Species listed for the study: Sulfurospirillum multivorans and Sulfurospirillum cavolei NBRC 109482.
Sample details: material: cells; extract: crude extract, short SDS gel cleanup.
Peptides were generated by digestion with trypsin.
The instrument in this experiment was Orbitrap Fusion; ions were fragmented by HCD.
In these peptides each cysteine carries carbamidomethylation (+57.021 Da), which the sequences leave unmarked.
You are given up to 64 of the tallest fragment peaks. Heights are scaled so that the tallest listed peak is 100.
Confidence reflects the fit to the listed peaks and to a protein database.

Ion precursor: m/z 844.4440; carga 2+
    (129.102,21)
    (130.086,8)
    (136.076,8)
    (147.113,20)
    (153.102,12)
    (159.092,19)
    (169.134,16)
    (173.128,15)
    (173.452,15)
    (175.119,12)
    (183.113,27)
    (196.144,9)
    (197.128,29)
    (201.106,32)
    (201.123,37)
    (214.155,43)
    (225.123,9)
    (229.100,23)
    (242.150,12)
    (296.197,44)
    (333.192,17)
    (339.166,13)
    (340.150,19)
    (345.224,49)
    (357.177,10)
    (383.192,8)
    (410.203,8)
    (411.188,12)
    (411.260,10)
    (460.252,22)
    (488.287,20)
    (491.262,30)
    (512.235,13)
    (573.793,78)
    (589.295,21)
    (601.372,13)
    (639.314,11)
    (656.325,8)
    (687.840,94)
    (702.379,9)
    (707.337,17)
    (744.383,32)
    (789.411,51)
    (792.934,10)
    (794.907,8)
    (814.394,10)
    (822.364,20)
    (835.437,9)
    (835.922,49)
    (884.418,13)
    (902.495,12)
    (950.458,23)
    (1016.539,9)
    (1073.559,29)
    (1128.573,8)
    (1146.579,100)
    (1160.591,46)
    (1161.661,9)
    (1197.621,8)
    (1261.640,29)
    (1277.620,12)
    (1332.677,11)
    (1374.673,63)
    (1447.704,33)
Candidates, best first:
1. VTLPMPVKDTDGTWK | high
Modifications: none; Molecular formula: C76H122N18O23S; Matched intensity: 60%; Backbone bonds with an ion: 11 of 14; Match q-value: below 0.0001; From protein: Large ribosomal subunit protein bL32 (rpmF, A0AA86DX46); Protein positions: 22-36; Taxon: Sulfurospirillum multivorans; Precursor neutral mass: 1686.873 Da; Order taken from the database: P6-V7, T10-D11, G12-T13
Assignments:
129.102: y1-H2O
130.086: y1-NH3
147.113: y1
159.092: imm W
169.134: int(PV-CO)
173.128: a2
183.113: b2-H2O
197.128: int(PV)
201.106: int(PM-CO)
201.123: b2
229.100: int(PM)
296.197: b3-H2O
333.192: y2
411.260: b4
491.262: y4
573.793: y10++
639.314: y11++
656.325: int(PVKDTD)
687.840: y12++
707.337: y6
744.383: y13++
794.907: y14++
822.364: y7
835.437: parent-H2O++
835.922: parent-NH3++
950.458: y8
1128.573: y10-H2O
1146.579: y10
1197.621: b11
1277.620: y11
1374.673: y12